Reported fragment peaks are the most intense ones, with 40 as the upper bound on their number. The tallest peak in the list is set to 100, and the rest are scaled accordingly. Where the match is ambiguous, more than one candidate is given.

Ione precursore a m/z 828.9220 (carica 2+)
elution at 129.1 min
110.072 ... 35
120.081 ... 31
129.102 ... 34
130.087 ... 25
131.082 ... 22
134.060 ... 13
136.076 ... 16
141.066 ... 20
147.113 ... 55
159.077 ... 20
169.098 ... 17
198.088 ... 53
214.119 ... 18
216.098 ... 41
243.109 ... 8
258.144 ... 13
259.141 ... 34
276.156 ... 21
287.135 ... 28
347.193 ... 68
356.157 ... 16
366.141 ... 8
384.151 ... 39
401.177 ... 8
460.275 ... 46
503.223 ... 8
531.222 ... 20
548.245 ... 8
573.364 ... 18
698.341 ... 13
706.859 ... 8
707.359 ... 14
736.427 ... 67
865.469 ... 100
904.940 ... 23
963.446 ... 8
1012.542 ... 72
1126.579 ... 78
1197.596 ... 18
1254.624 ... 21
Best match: PFASGANFEYIIAEK, 99%
Modifications: none | Chemical formula: C78H113N17O23 | Calculated monoisotopic mass: 1655.8195 Da | Error: +6.0 ppm | Intensity explained: 77% | Protein: Enoyl-CoA hydratase, mitochondrial (ECHS1, P30084) | Residues: 26-40 | Protein's organism: Homo sapiens | Precursor neutral mass: 1655.829 Da | Order not shown by the fragments: P1-F2, A3-S4, G5-A6
Assigned peaks: [(120.081, "immonium F"), (129.102, "y1-H2O"), (130.087, "y1-NH3"), (131.082, "AS-CO internal"), (136.076, "immonium Y"), (141.066, "AS-H2O internal"), (147.113, "y1"), (159.077, "AS internal"), (198.088, "ASG-H2O internal"), (216.098, "ASG internal"), (243.109, "GAN internal"), (258.144, "y2-H2O"), (276.156, "y2"), (287.135, "ASGA internal"), (347.193, "y3"), (460.275, "y4"), (573.364, "y5"), (698.341, "y13-NH3²⁺"), (706.859, "y13²⁺"), (707.359, "y13²⁺+i"), (736.427, "y6"), (865.469, "y7"), (1012.542, "y8"), (1126.579, "y9"), (1254.624, "y11")]

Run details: Source organism: Homo sapiens. Experimental condition: method: Q Exactive, LC-MS/MS. The enzyme used for digestion was trypsin. Fragmentation was carried out by HCD.